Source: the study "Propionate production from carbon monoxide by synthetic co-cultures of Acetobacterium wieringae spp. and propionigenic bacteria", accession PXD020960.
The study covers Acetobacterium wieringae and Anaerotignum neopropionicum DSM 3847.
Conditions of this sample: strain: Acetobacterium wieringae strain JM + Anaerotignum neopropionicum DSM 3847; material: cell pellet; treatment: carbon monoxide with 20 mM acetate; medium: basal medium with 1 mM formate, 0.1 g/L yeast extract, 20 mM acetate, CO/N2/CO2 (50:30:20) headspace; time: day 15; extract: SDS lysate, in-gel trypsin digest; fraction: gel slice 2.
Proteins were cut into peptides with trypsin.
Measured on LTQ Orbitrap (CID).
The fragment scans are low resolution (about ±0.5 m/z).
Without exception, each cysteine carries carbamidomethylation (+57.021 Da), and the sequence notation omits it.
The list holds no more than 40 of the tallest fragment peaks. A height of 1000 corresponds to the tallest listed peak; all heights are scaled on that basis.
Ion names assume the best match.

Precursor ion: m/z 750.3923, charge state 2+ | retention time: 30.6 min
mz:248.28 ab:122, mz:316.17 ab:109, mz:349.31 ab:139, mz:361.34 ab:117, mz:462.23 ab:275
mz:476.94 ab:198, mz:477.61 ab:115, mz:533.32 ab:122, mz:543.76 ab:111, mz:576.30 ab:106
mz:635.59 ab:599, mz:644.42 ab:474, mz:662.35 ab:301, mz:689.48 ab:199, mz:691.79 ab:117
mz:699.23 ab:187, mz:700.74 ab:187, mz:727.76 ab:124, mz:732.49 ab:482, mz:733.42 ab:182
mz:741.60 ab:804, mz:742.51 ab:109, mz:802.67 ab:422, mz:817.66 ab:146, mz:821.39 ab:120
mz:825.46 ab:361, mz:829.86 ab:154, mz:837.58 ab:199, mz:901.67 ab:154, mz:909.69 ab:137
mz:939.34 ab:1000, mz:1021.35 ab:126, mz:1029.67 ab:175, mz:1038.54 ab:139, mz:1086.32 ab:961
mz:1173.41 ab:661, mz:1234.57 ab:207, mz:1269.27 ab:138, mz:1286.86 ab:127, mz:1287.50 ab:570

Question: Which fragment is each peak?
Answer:
y2: 248.28
y3: 361.34
y4: 462.23
y5: 533.32
y6: 662.35
y7: 825.46
y8: 939.34
y9: 1086.32
y9++: 543.76
y10: 1173.41
y11: 1287.50
y11++: 644.42
y12++: 700.74
b9: 1038.54
y12-H2O++: 691.79
b7-NH3: 821.39
b9-NH3: 1021.35
b11-H2O: 1234.57
precursor-H2O++: 741.60

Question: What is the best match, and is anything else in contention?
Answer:
  VLNSFNYEATITK [near certain]

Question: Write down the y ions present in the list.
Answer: y2, y3, y4, y5, y6, y7, y8, y9, y10, y11 and y12.